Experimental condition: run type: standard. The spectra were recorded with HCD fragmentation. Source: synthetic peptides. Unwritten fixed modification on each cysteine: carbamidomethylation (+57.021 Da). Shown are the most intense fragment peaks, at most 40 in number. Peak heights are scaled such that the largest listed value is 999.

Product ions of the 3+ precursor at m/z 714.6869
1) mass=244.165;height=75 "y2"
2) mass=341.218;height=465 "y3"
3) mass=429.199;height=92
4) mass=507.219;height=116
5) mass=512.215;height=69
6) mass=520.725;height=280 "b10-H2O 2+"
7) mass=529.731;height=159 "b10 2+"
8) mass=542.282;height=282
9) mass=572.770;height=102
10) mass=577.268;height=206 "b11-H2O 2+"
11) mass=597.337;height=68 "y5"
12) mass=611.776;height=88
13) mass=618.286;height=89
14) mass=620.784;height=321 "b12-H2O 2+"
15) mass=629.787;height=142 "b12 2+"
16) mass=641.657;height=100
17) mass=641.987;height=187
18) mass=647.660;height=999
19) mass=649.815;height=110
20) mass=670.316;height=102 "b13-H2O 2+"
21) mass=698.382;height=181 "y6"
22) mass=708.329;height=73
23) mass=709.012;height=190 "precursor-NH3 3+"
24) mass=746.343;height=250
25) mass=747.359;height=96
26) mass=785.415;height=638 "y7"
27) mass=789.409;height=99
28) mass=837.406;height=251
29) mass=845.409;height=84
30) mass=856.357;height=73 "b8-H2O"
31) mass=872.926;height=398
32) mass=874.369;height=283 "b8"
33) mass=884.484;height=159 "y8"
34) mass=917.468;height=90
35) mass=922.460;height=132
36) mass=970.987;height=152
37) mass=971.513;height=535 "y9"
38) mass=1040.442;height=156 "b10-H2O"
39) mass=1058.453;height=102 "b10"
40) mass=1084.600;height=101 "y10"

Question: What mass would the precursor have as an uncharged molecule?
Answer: 2141.039 Da. Working: subtract the proton mass 1.00728 from the m/z, then multiply by 3.

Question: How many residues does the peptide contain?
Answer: Residues: 20.

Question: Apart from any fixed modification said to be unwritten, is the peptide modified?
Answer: No, there is none to report.

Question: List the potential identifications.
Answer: ETTHSFGNPSISVSTQQPPK
Confidence in the match: 0.99

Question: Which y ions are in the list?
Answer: y2, y3, y5, y6, y7, y8, y9 and y10.

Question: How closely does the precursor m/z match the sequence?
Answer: The calculated value is m/z 714.6869, and the resulting error is 0.0 ppm.